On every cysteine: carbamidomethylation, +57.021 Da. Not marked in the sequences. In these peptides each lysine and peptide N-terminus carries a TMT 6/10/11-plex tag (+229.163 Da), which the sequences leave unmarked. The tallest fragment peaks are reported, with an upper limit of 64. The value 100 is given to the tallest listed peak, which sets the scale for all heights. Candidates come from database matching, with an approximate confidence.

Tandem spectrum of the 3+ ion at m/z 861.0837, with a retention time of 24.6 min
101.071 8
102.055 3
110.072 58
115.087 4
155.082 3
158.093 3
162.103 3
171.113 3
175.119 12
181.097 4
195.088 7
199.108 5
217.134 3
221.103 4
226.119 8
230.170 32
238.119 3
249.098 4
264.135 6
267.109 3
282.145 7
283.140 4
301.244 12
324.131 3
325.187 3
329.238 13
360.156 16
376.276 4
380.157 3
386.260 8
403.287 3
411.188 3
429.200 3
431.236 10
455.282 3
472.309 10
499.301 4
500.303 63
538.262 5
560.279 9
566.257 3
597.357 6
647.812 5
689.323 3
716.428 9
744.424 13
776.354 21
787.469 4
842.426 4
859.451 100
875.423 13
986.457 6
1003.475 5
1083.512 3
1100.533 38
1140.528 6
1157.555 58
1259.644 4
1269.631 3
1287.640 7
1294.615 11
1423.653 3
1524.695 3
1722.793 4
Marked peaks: y1+ +R 175.12, y3+ +QQ 431.24, y4+ +E 560.28, y5+ +E 689.32, y6+ +S 776.35, y7+ +V 875.42, y8+ +Q 1003.48, y9+ +P 1100.53, y10+ +G 1157.56, y11+ +H 1294.62, y11++ 647.81, y12+ +E 1423.65, y13+ +T 1524.70, y15+ +PT 1722.79, b1+ +V 329.24, b2+ +G 386.26, b3+ +N 500.30, b4+ +P 597.36, b5+ +F 744.42, b6+ +D 859.45, b10+ 1287.64, y1-NH3+ 158.09, y8-NH3+ 986.46, y9-NH3+ 1083.51, y10-NH3+ 1140.53, b6-NH3+ 842.43, b10-H2O+ 1269.63, a1+ 301.24, a3+ 472.31, a5+ 716.43, a10+ 1259.64, int GP 155.08, int PT-CO 171.11, int PT-H2O 181.10, int HG 195.09, int PT 199.11, int PQ 226.12, int EH-H2O 249.10, int EH 267.11, int GPQ 283.14, int EHG 324.13, int PQV 325.19, int PFD 360.16, int PTTE 429.20, int PTTEH 566.26, imm(Q) 101.07, imm(E) 102.06, imm(H) 110.07, tag ion 230.17
Best candidate: VGNPFDPTTEHGPQVSEEQQR
Confidence: near certain, 99%
Precursor mass error: -4.4 ppm
Backbone bonds with an ion: 18 of 20
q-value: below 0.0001
Order taken from the database: P7-T8

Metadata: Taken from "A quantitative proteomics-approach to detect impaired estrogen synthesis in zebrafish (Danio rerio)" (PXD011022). The sample was obtained from Danio rerio. Experimental condition: material: testis; time: 21 days exposure. The proteins had been digested by trypsin. The spectra were recorded on Q Exactive.